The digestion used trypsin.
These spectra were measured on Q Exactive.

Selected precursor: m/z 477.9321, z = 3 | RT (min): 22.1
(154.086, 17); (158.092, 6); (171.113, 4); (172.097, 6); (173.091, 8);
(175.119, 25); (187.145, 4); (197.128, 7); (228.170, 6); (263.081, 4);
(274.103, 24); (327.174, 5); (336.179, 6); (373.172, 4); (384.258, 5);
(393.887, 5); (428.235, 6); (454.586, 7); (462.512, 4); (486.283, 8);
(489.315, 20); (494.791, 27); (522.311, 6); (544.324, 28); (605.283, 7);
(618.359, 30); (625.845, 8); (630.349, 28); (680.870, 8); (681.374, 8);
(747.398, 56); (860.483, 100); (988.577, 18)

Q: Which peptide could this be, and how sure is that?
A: ATGDVKLEESKVR (99%)

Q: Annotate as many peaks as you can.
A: 860.483: y7 | 747.398: y6 | 618.359: y5 | 544.324: y9²⁺ | 630.349: y11²⁺ | 494.791: y8²⁺ | 175.119: y1 | 274.103: internal-TGD | 489.315: y4 | 988.577: y8 | 173.091: b2 | 681.374: y12²⁺+i | 680.870: y12²⁺ | 486.283: y8-NH3²⁺ | 158.092: y1-NH3 | 228.170: internal-VK | 373.172: internal-TGDV

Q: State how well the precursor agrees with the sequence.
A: The error is +1.1 ppm, given a calculated m/z of 477.9316.

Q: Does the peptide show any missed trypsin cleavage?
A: 2; cleavage was missed after K6 and K11.

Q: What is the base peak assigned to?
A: It is y7 at m/z 860.483: the last 7 residues (LEESKVR), charge 1+.